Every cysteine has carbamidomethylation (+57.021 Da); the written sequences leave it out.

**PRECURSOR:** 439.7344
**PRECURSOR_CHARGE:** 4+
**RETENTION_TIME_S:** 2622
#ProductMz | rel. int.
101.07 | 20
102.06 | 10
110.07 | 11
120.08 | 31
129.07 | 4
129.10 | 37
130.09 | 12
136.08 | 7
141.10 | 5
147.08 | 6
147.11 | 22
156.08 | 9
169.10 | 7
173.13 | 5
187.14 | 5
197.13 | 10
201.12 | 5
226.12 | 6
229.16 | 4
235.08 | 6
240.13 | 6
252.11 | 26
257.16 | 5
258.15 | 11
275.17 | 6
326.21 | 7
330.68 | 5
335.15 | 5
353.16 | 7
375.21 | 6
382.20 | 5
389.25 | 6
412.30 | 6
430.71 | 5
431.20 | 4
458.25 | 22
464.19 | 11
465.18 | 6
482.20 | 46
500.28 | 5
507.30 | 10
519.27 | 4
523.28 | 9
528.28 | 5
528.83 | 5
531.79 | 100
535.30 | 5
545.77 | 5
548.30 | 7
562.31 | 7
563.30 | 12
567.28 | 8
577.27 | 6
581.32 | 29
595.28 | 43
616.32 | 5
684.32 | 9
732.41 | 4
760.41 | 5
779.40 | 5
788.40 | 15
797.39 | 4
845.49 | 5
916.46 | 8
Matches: {"NHTEIVFARTSPQQK": "99%"}
Formula: C76H122N24O24; Theoretical neutral mass: 1754.9064 Da; Intensity explained: 68%; Backbone bonds with an ion: 9 of 14; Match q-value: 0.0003; Precursor neutral mass: 1754.908 Da
What each peak is:
101.07,imm(Q)
102.06,imm(E)
110.07,imm(H)
120.08,imm(F)
129.10,y1-H2O
130.09,y1-NH3
147.11,y1
226.12,internal-PQ
235.08,b2-NH3
252.11,b2
257.16,y2-H2O
258.15,y2-NH3
275.17,y2
335.15,b3-H2O
353.16,b3
375.21,internal-FAR
458.25,y8²⁺
464.19,b4-H2O
482.20,b4
500.28,y4
523.28,y9-NH3²⁺
531.79,y9²⁺
567.28,a5
577.27,b5-H2O
581.32,y10²⁺
595.28,b5

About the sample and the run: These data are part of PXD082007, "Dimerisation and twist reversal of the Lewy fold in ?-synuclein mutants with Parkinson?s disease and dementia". The sample analysed here came from Homo sapiens. Experimental condition: material: brain; extract: sarkosyl-insoluble fraction; method: label-free LC-MS/MS, Q Exactive Plus. Digestion enzyme: trypsin. How were the ions fragmented? By HCD.